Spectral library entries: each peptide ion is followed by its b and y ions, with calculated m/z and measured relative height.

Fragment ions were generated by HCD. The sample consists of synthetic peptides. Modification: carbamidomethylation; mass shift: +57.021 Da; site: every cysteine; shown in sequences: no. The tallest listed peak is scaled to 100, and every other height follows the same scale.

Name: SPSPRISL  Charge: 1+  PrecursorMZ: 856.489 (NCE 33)
185.092=28.15 = b2+|272.124=10.96 = b3+
525.278=100.00 = b5+|585.372=86.18 = y5+
638.362=26.71 = b6+|672.404=31.01 = y6+
725.394=34.03 = b7+|769.457=16.83 = y7+

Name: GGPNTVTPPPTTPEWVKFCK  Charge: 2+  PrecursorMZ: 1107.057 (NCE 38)
147.113=4.06 = y1+|212.103=100.00 = b3+
307.143=48.19 = y2+|326.146=23.18 = b4+
427.194=23.03 = b5+|454.212=35.64 = y3+
526.262=10.37 = b6+|582.307=50.49 = y4+
627.310=7.16 = b7+|681.375=9.53 = y5+
745.379=39.14 = y12++|793.905=9.64 = y13++
867.455=23.90 = y6+|1093.550=56.79 = y8+
1392.698=33.69 = y11+|1489.751=35.30 = y12+
1586.804=47.68 = y13+

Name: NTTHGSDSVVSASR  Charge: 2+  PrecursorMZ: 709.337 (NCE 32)
175.119=5.06 = y1+|216.098=12.45 = b2+
262.151=2.09 = y2+|317.146=1.19 = b3+
333.188=2.35 = y3+|420.220=8.95 = y4+
454.204=8.01 = b4+|511.226=5.42 = b5+
519.289=7.40 = y5+|551.268=79.15 = y11++
598.258=2.30 = b6+|601.792=31.27 = y12++
618.357=3.05 = y6+|652.315=8.42 = y13++
705.389=20.17 = y7+|713.285=5.51 = b7+
800.317=1.18 = b8+|820.416=10.17 = y8+
899.385=2.31 = b9+|907.448=20.30 = y9+
964.469=100.00 = y10+|998.454=3.97 = b10+
1085.486=1.21 = b11+|1101.528=29.37 = y11+
1202.576=10.35 = y12+

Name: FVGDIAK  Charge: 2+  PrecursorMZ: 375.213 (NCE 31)
147.113=24.90 = y1+|218.150=37.01 = y2+
247.144=9.59 = b2+|331.234=20.52 = y3+
446.261=2.75 = y4+|503.282=100.00 = y5+
602.351=36.35 = y6+

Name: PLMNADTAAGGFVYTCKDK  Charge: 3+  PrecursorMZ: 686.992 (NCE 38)
147.113=33.03 = y1+|211.144=55.52 = b2+
262.140=19.23 = y2+|342.185=12.01 = b3+
390.235=23.40 = y3+|407.692=15.99 = y6++
456.228=20.65 = b4+|457.226=7.73 = y7++
527.265=17.72 = b5+|550.265=50.10 = y4+
587.782=6.18 = y10++|642.292=34.35 = b6+
651.313=58.79 = y5+|743.339=14.44 = b7+
814.376=100.00 = y6+|913.445=38.96 = y7+
981.458=6.07 = y18++|999.456=6.75 = b11+
1060.513=6.04 = y8+|1117.535=12.94 = y9+
1174.556=27.22 = y10+|1245.593=18.08 = y11+
1316.630=5.66 = y12+

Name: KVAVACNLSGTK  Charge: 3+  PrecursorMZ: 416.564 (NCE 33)
147.113=31.54 = y1+|228.171=3.99 = b2+
235.160=4.65 = b5++|248.160=20.50 = y2+
299.208=16.86 = b3+|305.182=37.16 = y3+
390.189=2.60 = y7++|392.214=100.00 = y4+
398.276=62.16 = b4+|469.313=37.92 = b5+
505.298=28.03 = y5+|619.341=33.67 = y6+
629.344=11.68 = b6+|743.387=16.93 = b7+
779.372=7.94 = y7+|850.409=2.24 = y8+

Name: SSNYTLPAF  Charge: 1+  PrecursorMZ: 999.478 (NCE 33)
166.086=4.57 = y1+|237.123=13.99 = y2+
289.114=23.63 = b3+|334.176=100.00 = y3+
447.260=22.71 = y4+|452.178=22.83 = b4+
553.225=21.29 = b5+|666.309=18.10 = b6+

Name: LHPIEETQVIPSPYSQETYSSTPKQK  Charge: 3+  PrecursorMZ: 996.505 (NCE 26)
147.113=6.32 = y1+|251.150=100.00 = b2+
474.743=12.83 = b8++|500.319=27.64 = y4+
524.277=6.71 = b9++|688.399=6.71 = y6+
692.341=11.07 = y12++|775.431=13.99 = y7+
822.399=25.63 = y14++|914.442=59.62 = y16++
938.494=5.78 = y8+|948.479=28.93 = b8+
970.984=15.95 = y17++|1039.542=19.76 = y9+
1047.547=60.74 = b9+|1160.631=49.80 = b10+
1168.584=9.45 = y10+|1264.114=5.64 = y22++
1296.643=7.15 = y11+|1344.716=7.64 = b12+
1369.182=57.91 = y24++|1383.675=27.69 = y12+
1546.738=7.10 = y13+|1643.791=9.30 = y14+
1730.823=5.51 = y15+|1827.876=49.02 = y16+

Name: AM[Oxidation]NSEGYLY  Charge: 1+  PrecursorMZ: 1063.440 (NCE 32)
219.080=100.00 = b2+|295.165=22.66 = y2+
333.123=69.34 = b3+|420.155=47.41 = b4+
549.197=12.63 = b5+|606.219=15.41 = b6+
769.282=16.46 = b7+|882.366=5.38 = b8+

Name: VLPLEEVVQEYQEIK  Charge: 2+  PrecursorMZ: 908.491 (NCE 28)
147.113=12.49 = y1+|213.160=12.04 = b2+
260.197=8.54 = y2+|310.213=4.62 = b3+
389.239=5.78 = y3+|469.235=20.06 = y7++
517.298=10.66 = y4+|552.339=4.23 = b5+
568.303=27.20 = y9++|680.361=13.38 = y5+
780.450=7.84 = b7+|802.414=100.00 = y13++
809.404=14.40 = y6+|858.956=4.75 = y14++
937.463=30.32 = y7+|1036.531=37.04 = y8+
1135.599=16.10 = y9+|1136.620=16.70 = b10+
1264.642=17.19 = y10+|1393.685=19.64 = y11+
1603.821=13.56 = y13+

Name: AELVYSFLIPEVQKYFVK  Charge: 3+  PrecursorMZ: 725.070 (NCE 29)
147.113=11.32 = y1+|197.128=4.46 = y3++
201.087=94.82 = b2+|246.181=3.48 = y2+
314.171=96.24 = b3+|393.250=3.78 = y3+
413.239=23.86 = b4+|456.271=1.68 = y7++
556.313=3.55 = y4+|569.319=39.28 = y9++
576.303=5.25 = b5+|625.861=14.92 = y10++
663.335=4.92 = b6+|682.403=11.01 = y11++
755.937=13.50 = y12++|799.453=31.08 = y13++
812.466=3.72 = y6+|880.985=63.67 = y14++
911.535=3.68 = y7+|923.487=3.13 = b8+
930.519=25.46 = y15++|987.061=24.61 = y16++
1137.630=100.00 = y9+|1250.714=10.99 = y10+
1363.798=3.45 = y11+

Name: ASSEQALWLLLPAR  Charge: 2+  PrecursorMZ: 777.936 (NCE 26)
159.076=1.74 = b2+|175.119=4.74 = y1+
246.156=1.48 = y2+|343.209=100.00 = y3+
375.151=3.41 = b4+|456.293=63.77 = y4+
503.210=7.87 = b5+|569.377=41.58 = y5+
574.247=15.17 = b6+|590.864=2.07 = y10++
655.385=0.65 = y11++|682.461=51.56 = y6+
687.331=17.65 = b7+|868.540=84.72 = y7+
873.410=13.43 = b8+|981.624=43.75 = y8+
986.494=16.20 = b9+|1052.661=34.77 = y9+
1099.578=16.82 = b10+|1180.720=17.65 = y10+
1212.662=6.84 = b11+|1309.763=2.37 = y11+
1396.795=2.17 = y12+

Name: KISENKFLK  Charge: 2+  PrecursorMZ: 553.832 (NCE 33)
147.113=30.43 = y1+|242.186=9.60 = b2+
260.197=14.57 = y2+|329.218=1.83 = b3+
407.265=11.01 = y3+|424.237=2.57 = b7++
433.243=5.53 = y7++|458.261=5.61 = b4+
480.779=3.01 = b8++|489.785=6.74 = y8++
535.360=4.93 = y4+|572.304=6.02 = b5+
649.403=11.43 = y5+|700.399=11.05 = b6+
778.446=6.43 = y6+|847.467=11.92 = b7+
865.478=100.00 = y7+|960.551=12.40 = b8+
978.562=42.55 = y8+